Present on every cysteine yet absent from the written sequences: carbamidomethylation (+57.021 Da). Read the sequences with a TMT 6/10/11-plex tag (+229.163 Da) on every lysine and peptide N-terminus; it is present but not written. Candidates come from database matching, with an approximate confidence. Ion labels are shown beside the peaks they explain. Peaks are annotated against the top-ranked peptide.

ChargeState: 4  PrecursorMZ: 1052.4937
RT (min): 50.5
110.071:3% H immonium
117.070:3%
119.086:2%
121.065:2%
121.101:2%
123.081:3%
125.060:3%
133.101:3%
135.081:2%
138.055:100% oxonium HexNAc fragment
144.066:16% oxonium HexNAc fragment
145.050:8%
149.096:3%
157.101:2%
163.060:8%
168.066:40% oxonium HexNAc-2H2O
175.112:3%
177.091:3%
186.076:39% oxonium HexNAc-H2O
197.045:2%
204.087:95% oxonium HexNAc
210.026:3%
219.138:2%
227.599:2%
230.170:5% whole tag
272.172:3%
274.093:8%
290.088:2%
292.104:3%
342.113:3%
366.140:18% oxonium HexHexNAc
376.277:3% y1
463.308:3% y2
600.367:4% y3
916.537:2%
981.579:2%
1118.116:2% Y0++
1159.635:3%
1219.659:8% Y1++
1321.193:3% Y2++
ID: FTCNQTTDVIIIHSK carrying about 1972 Da of N-glycan of unsettled composition, highly likely, 90%

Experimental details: Origin (species): Mus musculus. Recorded for this sample: strain: C57BL/6N; material: small intestine; extract: glycopeptide enriched (ZIC-HILIC); sex: 5 male and 5 female mice plus pooled reference in one TMT set. Proteins were subjected to digestion with trypsin. Tandem mass spectra were obtained on Orbitrap Exploris 240 by means of HCD fragmentation.